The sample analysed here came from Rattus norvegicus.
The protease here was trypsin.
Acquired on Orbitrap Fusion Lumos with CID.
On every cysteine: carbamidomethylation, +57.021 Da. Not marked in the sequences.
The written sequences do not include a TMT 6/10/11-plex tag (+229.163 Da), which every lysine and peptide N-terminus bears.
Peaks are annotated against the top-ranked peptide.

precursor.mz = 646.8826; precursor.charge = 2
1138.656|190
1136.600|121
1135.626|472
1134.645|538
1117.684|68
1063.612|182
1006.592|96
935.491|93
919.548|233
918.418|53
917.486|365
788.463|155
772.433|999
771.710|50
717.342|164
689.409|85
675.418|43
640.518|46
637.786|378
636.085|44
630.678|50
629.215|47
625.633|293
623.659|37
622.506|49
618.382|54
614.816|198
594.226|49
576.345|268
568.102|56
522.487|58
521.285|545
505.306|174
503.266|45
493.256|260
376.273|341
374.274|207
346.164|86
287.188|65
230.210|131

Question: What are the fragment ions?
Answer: y1 +K 376.27, y2 +E 505.31, y3 +A 576.35, y4 +V 675.42, y6 +FP 919.55, y7 +S 1006.59, b1 +G 287.19, b3 +SF 521.29, b6 +PVA 788.46, b7 +E 917.49, b3-H2O 503.27

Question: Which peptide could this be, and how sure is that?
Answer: GSFPVAEK 99%

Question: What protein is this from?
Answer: Cytochrome P450 2C6 (Cyp2c6, P05178), residues 98 to 105; it is shared, with other genes numbering 2.

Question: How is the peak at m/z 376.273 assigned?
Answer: The peak at m/z 376.273 is assigned to y1, which represents the last residue (K), charge 1+.

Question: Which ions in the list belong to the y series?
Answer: y1, y2, y3, y4, y6 and y7.

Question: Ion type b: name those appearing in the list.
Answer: b1, b3, b6 and b7.